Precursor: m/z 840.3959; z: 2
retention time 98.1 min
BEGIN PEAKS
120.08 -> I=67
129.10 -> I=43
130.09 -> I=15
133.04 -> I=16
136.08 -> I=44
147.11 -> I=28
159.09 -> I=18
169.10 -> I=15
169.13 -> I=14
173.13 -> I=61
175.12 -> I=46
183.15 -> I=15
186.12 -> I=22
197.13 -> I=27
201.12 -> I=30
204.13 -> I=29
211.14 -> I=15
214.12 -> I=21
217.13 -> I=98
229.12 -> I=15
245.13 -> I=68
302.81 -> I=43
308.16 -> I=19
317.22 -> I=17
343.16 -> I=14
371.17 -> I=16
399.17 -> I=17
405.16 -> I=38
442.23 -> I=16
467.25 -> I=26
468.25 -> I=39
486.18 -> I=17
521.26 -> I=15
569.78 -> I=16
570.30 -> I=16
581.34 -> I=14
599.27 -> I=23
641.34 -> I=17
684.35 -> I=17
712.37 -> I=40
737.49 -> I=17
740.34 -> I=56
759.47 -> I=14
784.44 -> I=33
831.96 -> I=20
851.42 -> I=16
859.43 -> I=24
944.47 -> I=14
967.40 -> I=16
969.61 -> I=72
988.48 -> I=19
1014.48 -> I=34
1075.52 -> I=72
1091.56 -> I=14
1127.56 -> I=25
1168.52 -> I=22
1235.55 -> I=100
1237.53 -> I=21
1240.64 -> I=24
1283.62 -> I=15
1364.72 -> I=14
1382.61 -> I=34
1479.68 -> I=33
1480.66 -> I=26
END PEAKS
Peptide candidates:
  TVPFC[Carbamidomethyl]ST[Formyl]FAAFFTR (moderate)
  TVPFC[Carbamidomethyl]S[Formyl]TFAAFFTR (very low)
Protein's organism: Mus musculus
Identified fragments, assuming the first:
y1	175.12
y4	570.30
y5	641.34
y6	712.37
y7	859.43
y8	988.48
y9	1075.52
y10	1235.55
y11	1382.61
y12	1479.68
y12(2+)	740.34
b2	201.12
a2	173.13
int. PFC[Carbamidomethyl]	405.16
imm. F	120.08
imm. C(cam)	133.04

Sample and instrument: Sample origin: Mus musculus. Recorded for this sample: strain: C57BL/6; material: jejunum enterocytes. Enzyme used for proteolysis: trypsin. Peptide fragmentation: HCD.